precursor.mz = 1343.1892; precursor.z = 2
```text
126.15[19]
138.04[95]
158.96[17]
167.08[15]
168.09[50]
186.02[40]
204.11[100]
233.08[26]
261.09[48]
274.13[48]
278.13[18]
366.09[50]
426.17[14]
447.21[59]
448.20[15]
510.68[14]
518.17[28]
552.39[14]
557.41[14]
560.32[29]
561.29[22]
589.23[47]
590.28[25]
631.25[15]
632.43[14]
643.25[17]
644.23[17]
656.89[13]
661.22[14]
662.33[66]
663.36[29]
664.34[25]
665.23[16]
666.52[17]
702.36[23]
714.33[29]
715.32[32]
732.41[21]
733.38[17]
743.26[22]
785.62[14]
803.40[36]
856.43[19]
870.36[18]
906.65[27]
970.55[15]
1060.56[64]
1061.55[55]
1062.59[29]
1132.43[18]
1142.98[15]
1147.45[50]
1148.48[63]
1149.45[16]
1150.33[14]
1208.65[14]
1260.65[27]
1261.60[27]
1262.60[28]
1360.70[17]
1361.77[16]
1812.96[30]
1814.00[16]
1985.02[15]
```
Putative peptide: AAPYWITAPQNLVLSPGEDGTLICR (prob. 90%)
PTMs: none | Molecular formula: C121H189N31O36S | Theoretical neutral mass: 2684.3632 Da | Bond coverage: 9 of 24 | Organism: Homo sapiens
Peak identities: 158.96 [immonium W]; 261.09 [y2-NH3]; 278.13 [y2]; 589.23 [b5]; 590.28 [b5 M+1]; 631.25 [y12^2]; 662.33 [y6]; 663.36 [y6 M+1]; 702.36 [b6]; 803.40 [b7]; 856.43 [b8-H2O]; 906.65 [y17^2]; 1060.56 [y10]; 1147.45 [y11]; 1260.65 [y12]

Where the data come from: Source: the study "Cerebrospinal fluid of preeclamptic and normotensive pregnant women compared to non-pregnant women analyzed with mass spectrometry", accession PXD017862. The sample was sourced from Homo sapiens. Experimental condition: material: cerebrospinal fluid; clinical group: non-pregnant. Protease for the digest: trypsin. Peptides were fragmented with HCD and the spectra were recorded on Orbitrap Fusion Lumos. Expect fragment mass errors of up to 0.5 m/z.